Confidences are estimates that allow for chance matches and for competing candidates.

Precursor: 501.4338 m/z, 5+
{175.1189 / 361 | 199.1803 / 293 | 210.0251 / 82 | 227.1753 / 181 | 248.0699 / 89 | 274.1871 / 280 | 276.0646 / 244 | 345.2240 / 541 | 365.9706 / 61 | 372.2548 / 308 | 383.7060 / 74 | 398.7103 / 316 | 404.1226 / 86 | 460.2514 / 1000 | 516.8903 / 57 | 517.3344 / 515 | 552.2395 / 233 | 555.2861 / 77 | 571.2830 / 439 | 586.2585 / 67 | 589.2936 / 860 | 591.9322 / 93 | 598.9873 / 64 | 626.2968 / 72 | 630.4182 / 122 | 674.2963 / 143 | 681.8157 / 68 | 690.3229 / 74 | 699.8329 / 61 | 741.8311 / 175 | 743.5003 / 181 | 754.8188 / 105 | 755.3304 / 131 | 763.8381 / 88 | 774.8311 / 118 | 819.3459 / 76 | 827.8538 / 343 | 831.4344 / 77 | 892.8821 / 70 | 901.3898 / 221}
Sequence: DC(+57.02)QLNAH(+15.99)KDHQYQFLEDAVR
Probability correct: 0.30
Alternatives: DC(+57.02)QLNAHKDH(+15.99)QYQFLEDAVR (0.30)
Fragment assignments (best match):
{175.1189 / 361 y1 | 199.1803 / 293 ? | 210.0251 / 82 ? | 227.1753 / 181 ? | 248.0699 / 89 a2 | 274.1871 / 280 y2 | 276.0646 / 244 b2 | 345.2240 / 541 y3 | 365.9706 / 61 ? | 372.2548 / 308 ? | 383.7060 / 74 ? | 398.7103 / 316 ? | 404.1226 / 86 b3 | 460.2514 / 1000 y4 | 516.8903 / 57 ? | 517.3344 / 515 ? | 552.2395 / 233 b13³⁺ | 555.2861 / 77 ? | 571.2830 / 439 y5-H2O | 586.2585 / 67 ? | 589.2936 / 860 y5 | 591.9322 / 93 ? | 598.9873 / 64 ? | 626.2968 / 72 ? | 630.4182 / 122 ? | 674.2963 / 143 ? | 681.8157 / 68 ? | 690.3229 / 74 ? | 699.8329 / 61 ? | 741.8311 / 175 ? | 743.5003 / 181 ? | 754.8188 / 105 b12-H2O²⁺ | 755.3304 / 131 ? | 763.8381 / 88 ? | 774.8311 / 118 ? | 819.3459 / 76 b13-NH3²⁺ | 827.8538 / 343 b13²⁺ | 831.4344 / 77 y7-H2O | 892.8821 / 70 b14-NH3²⁺ | 901.3898 / 221 b14²⁺}

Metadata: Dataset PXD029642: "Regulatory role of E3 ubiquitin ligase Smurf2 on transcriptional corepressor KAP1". Species sampled: Homo sapiens. Recorded for this sample: strain: HEK293T; material: cells; genotype: FLAG-KAP1 overexpression. The digesting enzyme was trypsin. Instrument used: Q Exactive. Fragmentation used: HCD.